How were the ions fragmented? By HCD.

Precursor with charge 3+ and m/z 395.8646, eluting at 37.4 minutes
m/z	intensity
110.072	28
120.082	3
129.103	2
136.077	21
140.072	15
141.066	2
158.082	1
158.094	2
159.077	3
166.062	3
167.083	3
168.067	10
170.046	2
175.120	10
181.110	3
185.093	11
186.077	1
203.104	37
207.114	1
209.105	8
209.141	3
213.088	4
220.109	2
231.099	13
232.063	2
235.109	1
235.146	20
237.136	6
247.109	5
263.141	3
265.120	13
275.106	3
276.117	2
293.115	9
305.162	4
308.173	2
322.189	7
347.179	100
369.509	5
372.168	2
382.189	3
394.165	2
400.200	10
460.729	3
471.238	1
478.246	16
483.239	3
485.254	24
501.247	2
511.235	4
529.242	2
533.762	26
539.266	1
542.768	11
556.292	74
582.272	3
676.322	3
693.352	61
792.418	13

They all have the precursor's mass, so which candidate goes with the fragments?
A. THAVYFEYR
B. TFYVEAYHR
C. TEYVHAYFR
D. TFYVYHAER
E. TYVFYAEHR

Which one? C, TEYVHAYFR.

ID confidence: confident
Peak assignments: [(110.072, "Imm-H"), (120.082, "Imm-F"), (136.077, "Imm-Y"), (158.094, "y1-NH3+"), (175.120, "y1+"), (181.110, "int(HA-CO)"), (203.104, "a2+"), (207.114, "int(AY-CO)"), (209.105, "int(HA)"), (209.141, "int(VH-CO)"), (213.088, "b2-H2O+"), (231.099, "b2+"), (235.109, "int(AY)"), (235.146, "int(YV-CO)"), (237.136, "int(VH)"), (263.141, "int(YV)"), (265.120, "int(EY-CO)"), (275.106, "int(EY-H2O)"), (293.115, "int(EY)"), (305.162, "y2-NH3+"), (308.173, "int(VHA)"), (322.189, "y2+"), (347.179, "y5++"), (372.168, "int(HAY)"), (394.165, "b3+"), (400.200, "int(YVH)"), (471.238, "int(YVHA)"), (478.246, "y7++"), (485.254, "y3+"), (529.242, "int(EYVH)"), (533.762, "y8-H2O++"), (539.266, "y4-NH3+"), (542.768, "y8++"), (556.292, "y4+"), (676.322, "y5-NH3+"), (693.352, "y5+"), (792.418, "y6+")]